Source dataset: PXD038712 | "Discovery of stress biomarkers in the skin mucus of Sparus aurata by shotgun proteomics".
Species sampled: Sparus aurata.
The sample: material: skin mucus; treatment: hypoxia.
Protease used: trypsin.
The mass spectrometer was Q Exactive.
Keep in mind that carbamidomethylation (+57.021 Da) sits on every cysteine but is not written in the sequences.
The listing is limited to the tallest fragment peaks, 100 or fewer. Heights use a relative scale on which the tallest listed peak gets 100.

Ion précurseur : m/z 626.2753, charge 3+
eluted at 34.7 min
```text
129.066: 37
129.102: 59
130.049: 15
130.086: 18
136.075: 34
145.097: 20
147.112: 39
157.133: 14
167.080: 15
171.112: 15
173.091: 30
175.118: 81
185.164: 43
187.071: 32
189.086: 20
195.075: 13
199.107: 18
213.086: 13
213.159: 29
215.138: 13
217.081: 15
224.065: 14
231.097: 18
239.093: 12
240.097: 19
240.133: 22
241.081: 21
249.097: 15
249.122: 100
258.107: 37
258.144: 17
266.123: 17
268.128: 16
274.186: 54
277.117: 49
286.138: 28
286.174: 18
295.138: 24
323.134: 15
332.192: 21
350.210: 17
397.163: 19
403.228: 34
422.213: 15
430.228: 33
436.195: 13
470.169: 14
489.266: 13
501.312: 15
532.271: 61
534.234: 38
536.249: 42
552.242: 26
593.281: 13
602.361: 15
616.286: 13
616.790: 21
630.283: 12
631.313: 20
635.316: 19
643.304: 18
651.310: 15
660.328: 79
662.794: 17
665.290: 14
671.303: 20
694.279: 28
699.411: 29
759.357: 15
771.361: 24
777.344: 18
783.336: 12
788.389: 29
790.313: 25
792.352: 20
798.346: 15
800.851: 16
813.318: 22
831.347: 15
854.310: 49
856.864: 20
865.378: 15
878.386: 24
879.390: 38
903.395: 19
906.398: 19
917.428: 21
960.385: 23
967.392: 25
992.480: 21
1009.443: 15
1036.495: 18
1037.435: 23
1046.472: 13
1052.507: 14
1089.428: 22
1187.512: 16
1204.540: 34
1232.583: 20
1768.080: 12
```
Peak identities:
- 249.122: a2
- 175.118: y1
- 660.328: y5
- 532.271: y4
- 274.186: y2
- 277.117: b2
- 534.234: y13 3+
- 403.228: y3
- 1204.540: y10
- 788.389: y6
- 771.361: y6-NH3
- 960.385: b8
- 1089.428: b9
- 917.428: y7
- 856.864: y14-NH3 2+
- 671.303: y11 2+
- 397.163: int(MQH)
- 643.304: y5-NH3
- 662.794: y11-NH3 2+
- 800.851: y13 2+
- 1187.512: y10-NH3
- 865.378: y14 2+
- 831.347: b7
- 1046.472: y8
Peptide: FEMQHGTEEQQEEVR
Conf.: 0.99
Modifications: none
Monoisotopic mass: 1875.8057 Da
Precursor error: -0.9 ppm
Matched intensity: 34%
Protein match: Pre-mRNA-processing factor 6 (PRPF6, A0A671WGW6)
Organism: Sparus aurata
Stretches of unproven order: M3-Q4, G6-T7